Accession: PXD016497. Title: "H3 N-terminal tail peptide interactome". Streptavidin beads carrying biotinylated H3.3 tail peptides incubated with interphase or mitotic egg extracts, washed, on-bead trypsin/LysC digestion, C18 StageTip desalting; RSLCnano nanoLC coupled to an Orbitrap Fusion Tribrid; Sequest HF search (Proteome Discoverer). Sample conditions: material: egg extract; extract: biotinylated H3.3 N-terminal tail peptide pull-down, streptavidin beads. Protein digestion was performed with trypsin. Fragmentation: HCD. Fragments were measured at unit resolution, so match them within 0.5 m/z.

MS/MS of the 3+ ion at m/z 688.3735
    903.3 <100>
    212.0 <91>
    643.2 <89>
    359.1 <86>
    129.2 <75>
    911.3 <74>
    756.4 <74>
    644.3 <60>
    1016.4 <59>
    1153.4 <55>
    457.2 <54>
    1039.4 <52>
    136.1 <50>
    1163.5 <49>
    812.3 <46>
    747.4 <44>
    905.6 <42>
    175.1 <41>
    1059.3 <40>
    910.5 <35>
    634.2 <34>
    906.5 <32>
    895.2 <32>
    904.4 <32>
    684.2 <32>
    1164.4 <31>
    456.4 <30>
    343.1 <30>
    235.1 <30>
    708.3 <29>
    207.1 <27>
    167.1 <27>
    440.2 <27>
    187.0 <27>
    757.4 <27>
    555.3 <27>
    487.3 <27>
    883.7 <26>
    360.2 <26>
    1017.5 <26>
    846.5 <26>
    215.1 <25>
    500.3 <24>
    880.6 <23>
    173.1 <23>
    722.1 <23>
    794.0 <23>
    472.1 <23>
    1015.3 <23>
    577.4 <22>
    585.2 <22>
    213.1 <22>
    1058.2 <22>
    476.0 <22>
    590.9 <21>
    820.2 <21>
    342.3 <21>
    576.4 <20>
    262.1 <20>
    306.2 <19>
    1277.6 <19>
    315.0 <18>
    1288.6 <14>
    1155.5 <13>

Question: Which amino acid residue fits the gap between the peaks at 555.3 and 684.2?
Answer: Peak-to-peak difference 128.9; matches glutamate (E), residue mass 129.0.

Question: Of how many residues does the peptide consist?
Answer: 17 amino acid residues.

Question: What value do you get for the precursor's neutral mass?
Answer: It comes to 2062.099 Da, via (m/z − 1.00728) × 3.

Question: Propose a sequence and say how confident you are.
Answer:
1) RGQNVEQVLEYLFIQAR (99%)

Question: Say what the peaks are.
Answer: 175.1 [y(1)] | 487.3 [y(4)] | 634.2 [y(5)] | 747.4 [y(6)] | 910.5 [y(7)] | 1039.4 [y(8)] | 555.3 [b(5)] | 684.2 [b(6)] | 812.3 [b(7)] | 911.3 [b(8)] | 456.4 [b(8)++] | 1153.4 [b(10)] | 577.4 [b(10)++] | 129.2 [a(1)] | 136.1 [imm. Y]